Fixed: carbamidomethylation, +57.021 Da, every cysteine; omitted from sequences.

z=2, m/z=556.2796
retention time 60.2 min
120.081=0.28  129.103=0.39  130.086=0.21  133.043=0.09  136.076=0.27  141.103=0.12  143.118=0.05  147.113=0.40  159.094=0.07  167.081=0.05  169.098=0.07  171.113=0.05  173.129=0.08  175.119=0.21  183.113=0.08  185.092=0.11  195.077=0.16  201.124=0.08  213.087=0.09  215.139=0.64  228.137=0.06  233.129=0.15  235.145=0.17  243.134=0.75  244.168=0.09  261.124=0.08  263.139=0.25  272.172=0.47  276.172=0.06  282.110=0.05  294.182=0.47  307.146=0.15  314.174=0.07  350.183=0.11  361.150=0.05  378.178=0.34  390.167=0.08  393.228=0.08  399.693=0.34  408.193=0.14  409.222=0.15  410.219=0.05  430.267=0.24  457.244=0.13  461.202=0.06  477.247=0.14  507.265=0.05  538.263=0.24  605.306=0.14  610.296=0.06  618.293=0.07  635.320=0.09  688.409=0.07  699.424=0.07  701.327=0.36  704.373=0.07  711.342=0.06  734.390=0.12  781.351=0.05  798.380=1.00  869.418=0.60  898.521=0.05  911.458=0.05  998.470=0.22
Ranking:
1. LEAPYEAYR	fairly confident, 90%
Mods: none
Monoisotopic mass: 1110.5346 Da
Precursor error: +9.1 ppm
Matched intensity: 44%
Cleavages seen: 6 of 8
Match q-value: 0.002
Fragment assignments:
y1 175.12
y3 409.22
y4 538.26
y5 701.33
y6 798.38
y6++ 399.69
y7 869.42
b2 243.13
b3 314.17
y4-NH3++ 261.12
y6-NH3 781.35
a2 215.14
int AP-CO 141.10
int AP 169.10
int PYE 390.17
int EAPY 461.20
imm. Y 136.08

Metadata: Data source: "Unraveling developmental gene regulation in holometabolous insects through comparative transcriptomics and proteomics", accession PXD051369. In terms of species, the sample is from Bombyx mori. Proteolysis: trypsin. Measured on Orbitrap Exploris 480 (HCD).